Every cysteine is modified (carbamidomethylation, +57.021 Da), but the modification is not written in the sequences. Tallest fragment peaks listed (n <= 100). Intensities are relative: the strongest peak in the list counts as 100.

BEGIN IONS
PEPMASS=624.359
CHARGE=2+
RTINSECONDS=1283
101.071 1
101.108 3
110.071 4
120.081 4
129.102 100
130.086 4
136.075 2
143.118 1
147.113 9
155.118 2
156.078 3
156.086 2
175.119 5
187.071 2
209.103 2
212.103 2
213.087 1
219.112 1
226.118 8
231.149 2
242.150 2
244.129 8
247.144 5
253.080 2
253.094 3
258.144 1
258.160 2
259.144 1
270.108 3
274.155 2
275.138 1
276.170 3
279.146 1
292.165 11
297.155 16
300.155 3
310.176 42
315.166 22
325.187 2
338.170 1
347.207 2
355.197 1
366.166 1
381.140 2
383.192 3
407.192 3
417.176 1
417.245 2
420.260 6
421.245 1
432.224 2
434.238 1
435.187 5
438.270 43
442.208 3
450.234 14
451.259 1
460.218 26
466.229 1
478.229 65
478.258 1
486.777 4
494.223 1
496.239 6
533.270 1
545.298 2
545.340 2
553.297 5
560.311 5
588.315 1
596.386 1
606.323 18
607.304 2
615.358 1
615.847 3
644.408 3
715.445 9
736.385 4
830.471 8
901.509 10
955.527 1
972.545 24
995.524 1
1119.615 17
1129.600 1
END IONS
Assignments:
m/z 175.119: y1
m/z 417.245: y3
m/z 545.340: y4
m/z 644.408: y5
m/z 715.445: y6
m/z 830.471: y7
m/z 901.509: y8
m/z 451.259: y8²⁺
m/z 972.545: y9
m/z 486.777: y9²⁺
m/z 1119.615: y10
m/z 560.311: y10²⁺
m/z 276.170: b2
m/z 347.207: b3
m/z 533.270: b5
m/z 955.527: y9-NH3
m/z 478.258: y9-NH3²⁺
m/z 258.160: b2-H2O
m/z 259.144: b2-NH3
m/z 101.108: a1
m/z 615.358: precursor-H2O²⁺
m/z 615.847: precursor-NH3²⁺
m/z 120.081: imm(F)
Top hit: KFAADAVKLER - 0.99
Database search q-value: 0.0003
Protein: Transaldolase (TALDO1, P37837)
Order not shown by the fragments: L9-E10

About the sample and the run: organism=Homo sapiens. Sample conditions: material: right atrium biopsy; clinical group: mitral valve regurgitation; fraction: 11. Proteins were digested with trypsin. Peptides were fragmented with HCD and the spectra were recorded on Q Exactive.